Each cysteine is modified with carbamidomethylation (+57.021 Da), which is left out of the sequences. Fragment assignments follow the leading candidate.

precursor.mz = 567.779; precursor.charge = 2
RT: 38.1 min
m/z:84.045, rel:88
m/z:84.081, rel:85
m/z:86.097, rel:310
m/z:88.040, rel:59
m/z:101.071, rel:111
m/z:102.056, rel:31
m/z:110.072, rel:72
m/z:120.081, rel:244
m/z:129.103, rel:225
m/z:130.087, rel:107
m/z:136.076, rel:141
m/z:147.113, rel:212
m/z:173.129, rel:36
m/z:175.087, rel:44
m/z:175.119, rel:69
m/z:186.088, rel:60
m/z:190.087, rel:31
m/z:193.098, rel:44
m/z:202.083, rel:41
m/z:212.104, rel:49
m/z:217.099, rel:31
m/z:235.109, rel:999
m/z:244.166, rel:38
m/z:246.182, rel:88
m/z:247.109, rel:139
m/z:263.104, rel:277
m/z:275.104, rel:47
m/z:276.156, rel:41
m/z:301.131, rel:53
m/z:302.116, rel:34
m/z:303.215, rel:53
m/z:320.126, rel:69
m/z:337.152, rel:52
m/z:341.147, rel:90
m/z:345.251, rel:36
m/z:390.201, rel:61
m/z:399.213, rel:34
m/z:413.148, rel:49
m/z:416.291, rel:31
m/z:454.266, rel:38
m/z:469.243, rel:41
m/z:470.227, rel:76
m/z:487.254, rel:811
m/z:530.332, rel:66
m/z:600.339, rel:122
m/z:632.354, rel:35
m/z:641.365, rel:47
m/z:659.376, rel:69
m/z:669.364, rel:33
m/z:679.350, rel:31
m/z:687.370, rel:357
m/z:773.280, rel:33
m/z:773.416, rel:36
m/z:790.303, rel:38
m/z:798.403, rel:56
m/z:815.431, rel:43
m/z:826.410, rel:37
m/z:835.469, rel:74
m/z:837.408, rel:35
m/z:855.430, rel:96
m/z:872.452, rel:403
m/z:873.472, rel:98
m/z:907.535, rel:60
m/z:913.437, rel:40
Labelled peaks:
* 147.113 = y1
* 276.156 = y2
* 390.201 = y3
* 487.254 = y4
* 600.339 = y5
* 687.370 = y6
* 815.431 = y7
* 872.452 = y8
* 263.104 = b2
* 320.126 = b3
* 129.103 = y1-H2O
* 130.087 = y1-NH3
* 469.243 = y4-H2O
* 470.227 = y4-NH3
* 669.364 = y6-H2O
* 798.403 = y7-NH3
* 399.213 = y7-H2O(2+)
* 855.430 = y8-NH3
* 302.116 = b3-H2O
* 88.040 = a1
* 235.109 = a2
* 186.088 = internal GQ
* 212.104 = internal PN
* 341.147 = internal PNE
* 84.045 = immonium E-H2O
* 84.081 = immonium K-NH3
* 86.097 = immonium L/I
* 101.071 = immonium Q
* 102.056 = immonium E
* 120.081 = immonium F
First choice: DFGQSLPNEK 99%
PTMs: none; Chemical formula: C49H75N13O18; Observed mass: 1133.543 Da; Residues the ladder does not order: D1-F2

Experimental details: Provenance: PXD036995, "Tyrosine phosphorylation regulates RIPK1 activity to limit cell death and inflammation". The sample is from Homo sapiens. Recorded for this sample: strain: HEK293T; material: cells; genotype: overexpression of Flag-tagged human RIPK1; treatment: anti-Flag pull-down of Flag-RIPK1; extract: anti-Flag immunoprecipitate, in-gel tryptic digest. The digestion used trypsin. Spectra were acquired by HCD fragmentation; the instrument was Orbitrap Fusion.